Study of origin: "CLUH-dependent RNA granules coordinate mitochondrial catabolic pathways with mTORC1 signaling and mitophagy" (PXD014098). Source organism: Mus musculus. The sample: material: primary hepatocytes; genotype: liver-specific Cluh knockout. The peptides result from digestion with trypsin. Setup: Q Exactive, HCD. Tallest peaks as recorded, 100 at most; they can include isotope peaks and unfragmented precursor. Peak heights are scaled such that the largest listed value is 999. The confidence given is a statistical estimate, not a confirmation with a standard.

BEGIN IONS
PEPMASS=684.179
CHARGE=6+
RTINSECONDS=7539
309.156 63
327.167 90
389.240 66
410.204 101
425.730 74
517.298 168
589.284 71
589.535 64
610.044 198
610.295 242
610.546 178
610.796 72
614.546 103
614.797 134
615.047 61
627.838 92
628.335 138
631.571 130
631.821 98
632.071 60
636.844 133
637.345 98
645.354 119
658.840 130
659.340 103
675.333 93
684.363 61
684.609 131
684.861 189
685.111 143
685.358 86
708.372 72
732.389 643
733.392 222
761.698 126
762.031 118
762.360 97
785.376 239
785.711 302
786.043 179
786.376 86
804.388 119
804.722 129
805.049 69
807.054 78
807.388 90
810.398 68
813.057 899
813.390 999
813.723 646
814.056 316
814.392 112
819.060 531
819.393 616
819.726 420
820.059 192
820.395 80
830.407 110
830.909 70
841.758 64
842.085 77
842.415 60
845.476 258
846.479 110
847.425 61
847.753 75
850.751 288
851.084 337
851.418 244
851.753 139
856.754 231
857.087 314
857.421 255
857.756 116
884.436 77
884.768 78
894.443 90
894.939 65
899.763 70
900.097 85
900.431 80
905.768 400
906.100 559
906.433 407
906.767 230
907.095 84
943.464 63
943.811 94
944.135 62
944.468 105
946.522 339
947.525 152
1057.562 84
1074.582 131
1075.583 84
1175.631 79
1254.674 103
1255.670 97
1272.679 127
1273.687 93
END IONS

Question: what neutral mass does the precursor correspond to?
It comes to 4099.030 Da, via (m/z − 1.00728) × 6.

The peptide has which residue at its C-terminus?
Lysine [K].

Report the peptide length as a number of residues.
The peptide has 39 residues.

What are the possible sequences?
EGRVISHAISEHVEDAGVHSGDATLM(ox)LPTQTISQGAIEK
How sure: secure, 99%

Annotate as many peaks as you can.
732.389 y7; 819.393 b24 3+ M+1; 906.100 b26 3+ M+1; 819.060 b24 3+; 819.726 b24 3+ M+2; 906.433 b26 3+ M+2; 905.768 b26 3+; 946.522 y9; 857.087 b25 3+ M+1; 785.711 b23 3+ M+1; 845.476 y8; 857.421 b25 3+ M+2; 785.376 b23 3+; 856.754 b25 3+; 906.767 b26 3+ M+3; 733.392 y7 M+1; 820.059 b24 3+ M+3; 786.043 b23 3+ M+2; 517.298 y5; 947.525 y9 M+1; 628.335 y6-NH3; 636.844 y12 2+; 1074.582 y10; 658.840 b12 2+; 1272.679 y12; 761.698 b22 3+; 645.354 y6; 762.031 b22 3+ M+1; 857.756 b25 3+ M+3; 846.479 y8 M+1; 830.407 b15 2+; 1254.674 y12-H2O; 659.340 b12 2+ M+1; 637.345 y12 2+ M+1; 1255.670 y12-H2O M+1; 762.360 b22 3+ M+2; 1273.687 y12 M+1; 675.333 b19 3+; 627.838 y12-H2O 2+; 327.167 internal-PTQ; 894.443 b17 2+; 786.376 b23 3+ M+3; 1075.583 y10 M+1; 1057.562 y10-NH3; 1175.631 y11; 425.730 b8 2+; 708.372 b13 2+; 830.909 b15 2+ M+1; 389.240 y3; 894.939 b17 2+ M+1; 943.464 b27 3+; 309.156 internal-PTQ-H2O

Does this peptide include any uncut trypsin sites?
n = 1; after R3.

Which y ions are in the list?
y3, y5, y6, y7, y8, y9, y10, y11 and y12.

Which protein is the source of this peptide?
Carbamoyl-phosphate synthase [ammonia], mitochondrial (Cps1, Q8C196), residues 1184 to 1222.

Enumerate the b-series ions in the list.
b8, b12, b13, b15, b17, b19, b22, b23, b24, b25, b26 and b27.